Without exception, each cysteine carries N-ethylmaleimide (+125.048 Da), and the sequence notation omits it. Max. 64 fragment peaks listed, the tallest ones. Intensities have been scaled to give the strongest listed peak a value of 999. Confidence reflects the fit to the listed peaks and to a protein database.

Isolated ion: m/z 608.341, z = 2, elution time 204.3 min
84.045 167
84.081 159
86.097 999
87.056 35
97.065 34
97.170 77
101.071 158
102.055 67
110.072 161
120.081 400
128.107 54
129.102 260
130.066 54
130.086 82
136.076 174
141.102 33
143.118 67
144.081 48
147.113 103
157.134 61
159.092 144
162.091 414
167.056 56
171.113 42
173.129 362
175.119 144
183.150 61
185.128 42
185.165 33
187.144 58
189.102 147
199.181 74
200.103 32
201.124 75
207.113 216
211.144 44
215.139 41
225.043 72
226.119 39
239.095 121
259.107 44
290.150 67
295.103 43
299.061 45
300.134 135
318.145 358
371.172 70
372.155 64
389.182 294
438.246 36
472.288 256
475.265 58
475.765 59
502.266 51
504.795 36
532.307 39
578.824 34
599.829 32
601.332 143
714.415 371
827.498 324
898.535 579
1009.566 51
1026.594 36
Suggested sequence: [Acetyl]-FQAILEPLSR
Reliability: favoured
Peaks accounted for: y1 = 175.119, y4 = 472.288, y5 = 601.332, y6 = 714.415, y7 = 827.498, y8 = 898.535, y9 = 1026.594, b2 = 318.145, b3 = 389.182, b4 = 502.266, y9-NH3 = 1009.566, y9-H2O++ = 504.795, b2-H2O = 300.134, b3-H2O = 371.172, b3-NH3 = 372.155, a1 = 162.091, a2 = 290.150, precursor-NH3++ = 599.829, int. AI-CO = 157.134, int. LS-CO = 173.129, int. PL-CO = 183.150, int. AI = 185.128, int. QA = 200.103, int. LS = 201.124, int. PL = 211.144, imm. E-H2O = 84.045, imm. L/I = 86.097, imm. Q = 101.071, imm. E = 102.055, imm. F = 120.081

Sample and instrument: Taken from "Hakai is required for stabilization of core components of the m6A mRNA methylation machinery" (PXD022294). The specimen is from Drosophila melanogaster. Conditions of this sample: strain: S2R+; material: cells; genotype: control knockdown (lacZ dsRNA). Digestion: trypsin. Measured on Q Exactive Plus (HCD).